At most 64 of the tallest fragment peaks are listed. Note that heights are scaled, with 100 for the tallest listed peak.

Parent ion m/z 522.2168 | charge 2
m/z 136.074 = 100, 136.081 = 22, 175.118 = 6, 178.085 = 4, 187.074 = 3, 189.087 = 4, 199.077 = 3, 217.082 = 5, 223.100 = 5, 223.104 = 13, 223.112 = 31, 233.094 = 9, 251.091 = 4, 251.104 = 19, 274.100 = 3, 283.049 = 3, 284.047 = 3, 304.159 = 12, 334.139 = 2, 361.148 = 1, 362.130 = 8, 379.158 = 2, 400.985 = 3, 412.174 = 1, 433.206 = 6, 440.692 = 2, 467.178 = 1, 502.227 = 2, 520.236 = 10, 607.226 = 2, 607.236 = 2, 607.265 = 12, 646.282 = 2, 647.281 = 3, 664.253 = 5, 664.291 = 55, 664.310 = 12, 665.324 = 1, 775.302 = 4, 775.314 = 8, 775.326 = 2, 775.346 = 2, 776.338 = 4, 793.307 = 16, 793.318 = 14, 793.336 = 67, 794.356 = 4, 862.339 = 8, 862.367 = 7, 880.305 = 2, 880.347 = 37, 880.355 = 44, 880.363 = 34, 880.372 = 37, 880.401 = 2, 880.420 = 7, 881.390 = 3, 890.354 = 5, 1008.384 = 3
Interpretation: YSEGSSEER
Certainty: very high, 99%
Matched intensity: 54%
Backbone bonds with an ion: 8 of 8
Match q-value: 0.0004
From protein: Protein-glutamine gamma-glutamyltransferase 4 (TGM4, Q3I1X4)
Location: 440-448
Organism: Pongo pygmaeus
Annotated peaks:
* 136.074 = immonium Y
* 793.336 = y7+
* 664.291 = y6+
* 880.363 = y8+
* 251.104 = b2+
* 223.104 = a2+
* 607.265 = y5+
* 304.159 = y2+
* 520.236 = y4+
* 233.094 = b2-H2O+
* 362.130 = b3-H2O+
* 862.367 = y8-H2O+
* 175.118 = y1+
* 433.206 = y3+
* 217.082 = SE internal
* 189.087 = SE-CO internal
* 502.227 = y4-H2O+
* 775.326 = y7-H2O+
* 440.692 = y8++
* 646.282 = y6-H2O+

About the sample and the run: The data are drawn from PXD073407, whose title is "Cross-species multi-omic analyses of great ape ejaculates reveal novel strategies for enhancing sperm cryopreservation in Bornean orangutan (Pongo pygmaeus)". Species listed for the study: Pan troglodytes and Pongo pygmaeus. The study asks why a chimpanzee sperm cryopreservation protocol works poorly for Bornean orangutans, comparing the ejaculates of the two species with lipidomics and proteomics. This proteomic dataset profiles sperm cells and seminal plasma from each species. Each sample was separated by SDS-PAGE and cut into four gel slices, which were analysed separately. The sample: material: seminal plasma. The protease here was trypsin. The measurements were made on Orbitrap Fusion.